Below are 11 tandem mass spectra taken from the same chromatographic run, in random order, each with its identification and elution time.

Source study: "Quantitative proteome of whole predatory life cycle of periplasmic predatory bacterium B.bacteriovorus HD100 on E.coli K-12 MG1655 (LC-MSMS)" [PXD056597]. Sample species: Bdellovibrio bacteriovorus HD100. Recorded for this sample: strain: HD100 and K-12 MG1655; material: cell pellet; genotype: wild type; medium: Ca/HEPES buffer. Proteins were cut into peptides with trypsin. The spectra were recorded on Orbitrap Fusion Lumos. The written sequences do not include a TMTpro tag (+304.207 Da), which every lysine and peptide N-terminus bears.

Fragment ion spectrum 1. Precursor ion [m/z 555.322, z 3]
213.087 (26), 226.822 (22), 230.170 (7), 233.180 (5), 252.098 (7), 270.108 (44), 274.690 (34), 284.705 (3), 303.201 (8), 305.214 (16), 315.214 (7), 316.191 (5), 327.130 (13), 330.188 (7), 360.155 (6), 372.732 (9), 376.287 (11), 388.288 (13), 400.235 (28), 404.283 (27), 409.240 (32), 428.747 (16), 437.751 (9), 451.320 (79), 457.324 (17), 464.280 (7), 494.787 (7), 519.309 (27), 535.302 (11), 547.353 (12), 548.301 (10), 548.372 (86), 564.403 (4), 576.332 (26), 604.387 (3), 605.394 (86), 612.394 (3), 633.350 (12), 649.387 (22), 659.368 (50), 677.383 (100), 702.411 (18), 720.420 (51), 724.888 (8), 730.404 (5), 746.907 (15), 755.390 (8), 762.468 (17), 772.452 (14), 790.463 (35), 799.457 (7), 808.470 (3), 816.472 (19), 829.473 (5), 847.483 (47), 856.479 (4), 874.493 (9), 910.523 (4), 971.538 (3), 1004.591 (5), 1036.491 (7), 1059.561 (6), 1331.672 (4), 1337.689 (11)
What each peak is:
- int. PD, 213.087
- int. GPD, 270.108
- y2++, 274.690
- y3++, 303.201
- whole tag, 305.214
- int. GPDG, 327.130
- a1, 376.287
- y5-H2O++, 400.235
- b1, 404.283
- y5++, 409.240
- y6-H2O++, 428.747
- y6++, 437.751
- y1, 451.320
- b2, 519.309
- y2, 548.372
- b3, 576.332
- y3, 605.394
- a4, 649.387
- b4-H2O, 659.368
- b4, 677.383
- y4-H2O, 702.411
- y4, 720.420
- a5, 762.468
- b5-H2O, 772.452
- b5, 790.463
- y5-H2O, 799.457
- b6-H2O, 829.473
- b6, 847.483
- y6-H2O, 856.479
- y6, 874.493
- b8, 1059.561
Match: VDGTLGPDGPK [99%]
Elution time: 55.5 minutes

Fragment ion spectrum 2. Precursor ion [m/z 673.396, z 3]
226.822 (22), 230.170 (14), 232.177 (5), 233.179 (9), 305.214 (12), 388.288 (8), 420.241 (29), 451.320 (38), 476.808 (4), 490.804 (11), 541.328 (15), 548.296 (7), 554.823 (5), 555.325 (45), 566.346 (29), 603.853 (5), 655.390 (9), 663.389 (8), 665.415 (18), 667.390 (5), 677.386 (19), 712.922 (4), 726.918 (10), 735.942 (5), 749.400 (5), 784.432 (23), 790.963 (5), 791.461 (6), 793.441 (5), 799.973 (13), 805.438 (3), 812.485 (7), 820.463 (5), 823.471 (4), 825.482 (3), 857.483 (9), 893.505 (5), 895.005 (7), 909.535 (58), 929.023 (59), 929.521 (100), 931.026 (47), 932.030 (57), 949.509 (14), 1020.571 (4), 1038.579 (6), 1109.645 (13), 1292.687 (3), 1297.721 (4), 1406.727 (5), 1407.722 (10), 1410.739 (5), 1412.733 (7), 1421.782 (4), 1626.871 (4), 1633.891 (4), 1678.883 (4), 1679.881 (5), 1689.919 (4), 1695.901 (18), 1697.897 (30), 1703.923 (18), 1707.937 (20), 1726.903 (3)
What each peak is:
- whole tag, 305.214
- b1, 420.241
- y1, 451.320
- b3++, 490.804
- b2, 548.296
- b4++, 555.325
- y2, 566.346
- b5++, 603.853
- y3, 665.415
- p-H2O+++, 667.390
- b6++, 677.386
- b7++, 726.918
- y7++, 735.942
- b8++, 784.432
- y8-H2O++, 790.963
- y8-NH3++, 791.461
- y8++, 799.973
- y4, 812.485
- y5, 909.535
- y6-H2O, 1020.571
- y6, 1038.579
- b4, 1109.645
Match: DQKEPFVDK [99%]
Elution time: 55.3 minutes

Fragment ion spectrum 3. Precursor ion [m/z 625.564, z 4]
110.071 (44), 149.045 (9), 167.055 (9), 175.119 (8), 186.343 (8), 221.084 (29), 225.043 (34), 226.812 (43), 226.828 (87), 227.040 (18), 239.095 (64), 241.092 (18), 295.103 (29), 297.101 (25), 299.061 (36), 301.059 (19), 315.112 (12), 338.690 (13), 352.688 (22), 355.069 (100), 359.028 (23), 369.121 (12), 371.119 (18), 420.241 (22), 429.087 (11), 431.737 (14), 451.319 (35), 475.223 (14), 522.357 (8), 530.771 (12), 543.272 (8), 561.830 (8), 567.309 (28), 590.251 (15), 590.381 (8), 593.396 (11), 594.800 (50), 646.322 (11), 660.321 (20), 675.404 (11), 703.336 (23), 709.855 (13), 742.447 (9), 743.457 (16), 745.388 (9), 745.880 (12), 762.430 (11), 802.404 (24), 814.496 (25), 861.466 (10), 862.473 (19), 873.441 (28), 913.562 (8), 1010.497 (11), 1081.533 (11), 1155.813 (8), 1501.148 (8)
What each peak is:
- H immonium, 110.071
- y1, 175.119
- b3++, 352.688
- b1, 420.241
- y4, 475.223
- b6++, 530.771
- b2, 567.309
- y5, 590.251
- b8++, 594.800
- b9++, 660.321
- y6, 703.336
- b10++, 709.855
- y7, 802.404
- y8, 873.441
- y9, 1010.497
- y10, 1081.533
Match: DFHINEAGMVAHAVLDENGR [99%]
Elution time: 73.4 minutes

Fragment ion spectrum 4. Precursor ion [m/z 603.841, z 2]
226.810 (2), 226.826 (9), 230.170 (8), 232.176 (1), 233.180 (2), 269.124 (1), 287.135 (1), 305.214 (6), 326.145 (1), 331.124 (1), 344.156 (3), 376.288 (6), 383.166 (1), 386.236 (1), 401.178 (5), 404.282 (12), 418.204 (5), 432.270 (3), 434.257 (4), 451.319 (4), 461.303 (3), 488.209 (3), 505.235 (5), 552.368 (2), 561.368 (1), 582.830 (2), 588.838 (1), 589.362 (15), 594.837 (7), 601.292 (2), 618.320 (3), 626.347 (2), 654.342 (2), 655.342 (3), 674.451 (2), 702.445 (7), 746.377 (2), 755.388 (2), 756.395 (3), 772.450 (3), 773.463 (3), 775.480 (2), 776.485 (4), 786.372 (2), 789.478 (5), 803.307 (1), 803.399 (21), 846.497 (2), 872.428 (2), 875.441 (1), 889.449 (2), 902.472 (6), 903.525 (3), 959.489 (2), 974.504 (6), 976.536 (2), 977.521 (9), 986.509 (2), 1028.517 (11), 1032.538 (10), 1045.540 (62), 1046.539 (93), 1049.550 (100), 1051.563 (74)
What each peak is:
- y2-NH3, 287.135
- whole tag, 305.214
- int. SGGE, 331.124
- y3-NH3, 344.156
- a1, 376.288
- y4-NH3, 401.178
- b1, 404.282
- y4, 418.204
- b2, 461.303
- y5-NH3, 488.209
- y5, 505.235
- a3, 561.368
- b3, 589.362
- p-H2O++, 594.837
- y6-NH3, 601.292
- y6, 618.320
- a4, 674.451
- b4, 702.445
- y7, 746.377
- b5-NH3, 772.450
- y8-NH3, 786.372
- b5, 789.478
- y8, 803.399
- b6, 846.497
- b7, 903.525
Match: VGQLSGGER [99%]
Elution time: 40.6 minutes

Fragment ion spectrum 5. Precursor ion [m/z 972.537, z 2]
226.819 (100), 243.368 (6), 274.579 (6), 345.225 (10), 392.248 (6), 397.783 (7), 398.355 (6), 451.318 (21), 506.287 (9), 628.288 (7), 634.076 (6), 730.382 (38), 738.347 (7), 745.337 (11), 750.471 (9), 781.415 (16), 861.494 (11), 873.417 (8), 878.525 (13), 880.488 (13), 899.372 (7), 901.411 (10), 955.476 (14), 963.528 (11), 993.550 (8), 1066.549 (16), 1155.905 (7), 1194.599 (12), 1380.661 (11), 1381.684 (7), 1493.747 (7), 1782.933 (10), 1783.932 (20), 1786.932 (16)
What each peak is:
- b1, 392.248
- y1, 451.318
- b3, 506.287
- y4, 750.471
- b6, 781.415
- y5-NH3, 861.494
- y5, 878.525
- b7, 880.488
- p-H2O++, 963.528
- y6, 993.550
- b9, 1066.549
- b10, 1194.599
- b12, 1380.661
- b13, 1493.747
Match: SGGGFAVADQGEIK [99%]
Elution time: 60.5 minutes

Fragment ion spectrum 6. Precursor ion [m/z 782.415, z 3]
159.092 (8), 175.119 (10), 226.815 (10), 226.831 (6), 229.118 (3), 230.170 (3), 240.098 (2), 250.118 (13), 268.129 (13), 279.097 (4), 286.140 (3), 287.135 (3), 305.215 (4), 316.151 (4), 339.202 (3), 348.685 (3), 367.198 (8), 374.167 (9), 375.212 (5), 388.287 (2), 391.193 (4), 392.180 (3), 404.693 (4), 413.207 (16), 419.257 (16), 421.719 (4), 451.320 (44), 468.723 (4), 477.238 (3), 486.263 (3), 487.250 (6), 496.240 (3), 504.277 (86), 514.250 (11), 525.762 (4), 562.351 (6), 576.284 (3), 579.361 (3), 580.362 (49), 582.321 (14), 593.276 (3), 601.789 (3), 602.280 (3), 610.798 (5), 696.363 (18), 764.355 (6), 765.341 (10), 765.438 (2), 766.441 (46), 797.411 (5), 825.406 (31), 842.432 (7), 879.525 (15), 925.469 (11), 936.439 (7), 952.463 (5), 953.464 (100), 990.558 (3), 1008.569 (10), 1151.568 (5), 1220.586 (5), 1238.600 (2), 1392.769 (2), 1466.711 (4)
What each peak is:
- W immonium, 159.092
- int. VE, 229.118
- int. PTS-H2O, 268.129
- int. PTS, 286.140
- whole tag, 305.215
- int. SVE, 316.151
- y3-NH3++, 375.212
- b1, 419.257
- y1, 451.320
- int. PTSVE, 514.250
- y2-H2O, 562.351
- y2, 580.362
- b2, 582.321
- b3, 696.363
- y3, 766.441
- a4, 797.411
- b4, 825.406
- y4, 879.525
- a5, 925.469
- b5-NH3, 936.439
- b5, 953.464
- y5-H2O, 990.558
- y5, 1008.569
- b7, 1151.568
- b8-H2O, 1220.586
- b8, 1238.600
- y9, 1392.769
- b10, 1466.711
Match: NYNEQPTSVELWEK [99%]
Elution time: 71.5 minutes

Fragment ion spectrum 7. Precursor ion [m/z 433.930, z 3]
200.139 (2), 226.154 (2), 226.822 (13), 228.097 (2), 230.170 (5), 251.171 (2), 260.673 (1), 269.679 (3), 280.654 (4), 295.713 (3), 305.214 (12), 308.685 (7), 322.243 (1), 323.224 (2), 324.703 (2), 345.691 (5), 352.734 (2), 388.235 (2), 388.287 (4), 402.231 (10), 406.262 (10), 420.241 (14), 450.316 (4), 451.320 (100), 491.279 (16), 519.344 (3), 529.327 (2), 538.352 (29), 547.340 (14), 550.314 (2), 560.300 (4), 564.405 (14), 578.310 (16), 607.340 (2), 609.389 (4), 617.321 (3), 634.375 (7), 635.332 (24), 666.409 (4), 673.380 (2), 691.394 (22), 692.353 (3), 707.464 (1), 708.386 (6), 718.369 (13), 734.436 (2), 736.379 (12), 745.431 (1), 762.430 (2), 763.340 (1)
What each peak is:
- y2-H2O++, 260.673
- y2++, 269.679
- whole tag, 305.214
- y4-H2O++, 324.703
- a1, 406.262
- y1, 451.320
- a2, 519.344
- b2-H2O, 529.327
- y2, 538.352
- b2, 547.340
- y3, 609.389
- b3, 634.375
- y4, 666.409
- b4-H2O, 673.380
- b4, 691.394
- a5, 734.436
- b5, 762.430
Match: EISGASK [95%]
Elution time: 42.0 minutes

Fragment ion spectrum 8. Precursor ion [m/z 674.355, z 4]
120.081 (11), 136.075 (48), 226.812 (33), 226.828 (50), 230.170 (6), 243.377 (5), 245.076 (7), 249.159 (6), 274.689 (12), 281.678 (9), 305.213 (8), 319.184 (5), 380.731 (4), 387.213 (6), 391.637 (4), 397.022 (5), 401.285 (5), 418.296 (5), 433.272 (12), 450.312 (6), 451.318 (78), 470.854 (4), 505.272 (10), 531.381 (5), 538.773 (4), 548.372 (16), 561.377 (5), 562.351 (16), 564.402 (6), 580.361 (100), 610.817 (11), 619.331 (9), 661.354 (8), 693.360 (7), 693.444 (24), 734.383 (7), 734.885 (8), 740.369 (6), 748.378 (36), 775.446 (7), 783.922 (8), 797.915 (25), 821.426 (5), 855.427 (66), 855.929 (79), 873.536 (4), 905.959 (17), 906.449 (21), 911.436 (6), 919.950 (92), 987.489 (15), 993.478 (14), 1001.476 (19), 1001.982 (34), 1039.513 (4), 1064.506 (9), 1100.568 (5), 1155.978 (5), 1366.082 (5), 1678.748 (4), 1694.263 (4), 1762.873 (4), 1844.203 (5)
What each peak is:
- F immonium, 120.081
- Y immonium, 136.075
- int. DE, 245.076
- y2-H2O++, 281.678
- whole tag, 305.213
- b1, 433.272
- y1, 451.318
- b6++, 505.272
- y2-H2O, 562.351
- y2, 580.361
- b8++, 610.817
- y3, 693.444
- b10++, 748.378
- b11++, 797.915
- b12++, 855.427
- b12++ iso1, 855.929
- b13-NH3++, 911.436
- b13++, 919.950
- b14++, 1001.476
- b14++ iso1, 1001.982
- y6, 1100.568
Match: QFGESRPNQFVDEYLEK [99%]
Elution time: 73.6 minutes

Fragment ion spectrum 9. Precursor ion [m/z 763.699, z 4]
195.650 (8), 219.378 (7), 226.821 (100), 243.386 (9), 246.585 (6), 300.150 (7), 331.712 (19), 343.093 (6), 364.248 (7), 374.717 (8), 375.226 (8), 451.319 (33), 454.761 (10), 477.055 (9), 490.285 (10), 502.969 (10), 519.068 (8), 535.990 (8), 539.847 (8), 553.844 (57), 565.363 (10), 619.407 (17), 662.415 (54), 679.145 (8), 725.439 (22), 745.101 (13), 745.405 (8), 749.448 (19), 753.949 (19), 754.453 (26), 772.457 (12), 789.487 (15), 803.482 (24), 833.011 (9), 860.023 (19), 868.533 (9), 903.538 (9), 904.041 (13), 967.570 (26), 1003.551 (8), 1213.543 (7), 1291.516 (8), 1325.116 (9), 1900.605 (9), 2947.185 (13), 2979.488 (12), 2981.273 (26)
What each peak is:
- y3++, 331.712
- y4++, 375.226
- y1, 451.319
- b5++, 553.844
- y2, 565.363
- y3, 662.415
- b8++, 725.439
- y4, 749.448
- b9++, 753.949
- b9++ iso1, 754.453
- b10++, 803.482
- b11++, 860.023
- b12++, 903.538
- b12++ iso1, 904.041
- b14++, 967.570
Match: GQPSKPFVGVLSAGINAASPNK [99%]
Elution time: 79.7 minutes

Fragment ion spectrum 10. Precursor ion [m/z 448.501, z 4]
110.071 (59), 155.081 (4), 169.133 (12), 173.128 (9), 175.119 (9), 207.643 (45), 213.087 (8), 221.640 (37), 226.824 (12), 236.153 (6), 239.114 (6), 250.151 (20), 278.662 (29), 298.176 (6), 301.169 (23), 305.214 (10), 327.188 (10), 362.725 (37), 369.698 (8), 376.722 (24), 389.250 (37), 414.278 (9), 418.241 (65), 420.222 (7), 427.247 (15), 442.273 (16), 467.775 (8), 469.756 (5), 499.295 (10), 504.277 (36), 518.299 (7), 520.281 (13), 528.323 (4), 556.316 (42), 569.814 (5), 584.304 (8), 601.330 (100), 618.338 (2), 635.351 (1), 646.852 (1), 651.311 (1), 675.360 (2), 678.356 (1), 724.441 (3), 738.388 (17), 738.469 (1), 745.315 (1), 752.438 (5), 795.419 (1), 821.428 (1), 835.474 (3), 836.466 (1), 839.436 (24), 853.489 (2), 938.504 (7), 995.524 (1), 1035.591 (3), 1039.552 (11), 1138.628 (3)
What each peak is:
- H immonium, 110.071
- int. GP, 155.081
- y1, 175.119
- int. PD, 213.087
- b1++, 221.640
- int. TH, 239.114
- b2++, 250.151
- b3++, 278.662
- int. PVT, 298.176
- y5++, 301.169
- whole tag, 305.214
- b4++, 327.188
- y6++, 369.698
- b5++, 376.722
- y3, 389.250
- a1, 414.278
- b6-H2O++, 418.241
- y7++, 420.222
- b6++, 427.247
- b1, 442.273
- b7-H2O++, 467.775
- y8++, 469.756
- b2, 499.295
- y4, 504.277
- b8-H2O++, 518.299
- y9++, 520.281
- a3, 528.323
- b3, 556.316
- y10++, 569.814
- y5-NH3, 584.304
- y5, 601.330
- y11++, 618.338
- int. PVTVTH, 635.351
- y12++, 646.852
- y13++, 675.360
- a5, 724.441
- y6, 738.388
- b5, 752.438
- y7-H2O, 821.428
- b6-H2O, 835.474
- y7, 839.436
- b6, 853.489
- y8, 938.504
- b8-H2O, 1035.591
- y9, 1039.552
- y10, 1138.628
Match: HGGPVTVTHPDITR [99%]
Elution time: 39.2 minutes

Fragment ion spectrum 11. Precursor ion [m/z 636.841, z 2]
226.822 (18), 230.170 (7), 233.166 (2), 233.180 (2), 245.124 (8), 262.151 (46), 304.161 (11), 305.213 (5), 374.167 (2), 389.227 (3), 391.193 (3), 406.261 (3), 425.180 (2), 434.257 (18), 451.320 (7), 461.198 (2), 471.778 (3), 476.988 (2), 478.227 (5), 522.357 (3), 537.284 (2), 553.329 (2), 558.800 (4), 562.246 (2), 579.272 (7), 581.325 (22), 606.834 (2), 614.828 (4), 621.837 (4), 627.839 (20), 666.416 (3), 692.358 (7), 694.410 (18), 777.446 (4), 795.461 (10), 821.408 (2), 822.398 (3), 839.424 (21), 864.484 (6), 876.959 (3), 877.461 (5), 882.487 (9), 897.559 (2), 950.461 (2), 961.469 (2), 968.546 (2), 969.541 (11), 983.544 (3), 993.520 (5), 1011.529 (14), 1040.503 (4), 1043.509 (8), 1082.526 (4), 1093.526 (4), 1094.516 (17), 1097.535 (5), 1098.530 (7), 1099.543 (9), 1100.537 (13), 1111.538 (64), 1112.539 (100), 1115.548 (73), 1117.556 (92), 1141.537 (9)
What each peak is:
- y2-NH3, 245.124
- y2, 262.151
- whole tag, 305.213
- y3-NH3, 374.167
- y3, 391.193
- a1, 406.261
- b1, 434.257
- y4-NH3, 461.198
- y4, 478.227
- a2, 553.329
- y5-NH3, 562.246
- y5, 579.272
- b2, 581.325
- p-H2O++, 627.839
- a3, 666.416
- y6, 692.358
- b3, 694.410
- b4-H2O, 777.446
- b4, 795.461
- y7-H2O, 821.408
- y7-NH3, 822.398
- y7, 839.424
- b5-H2O, 864.484
- b5, 882.487
- b6-H2O, 993.520
- b6, 1011.529
Match: EFLTSESR [99%]
Elution time: 52.1 minutes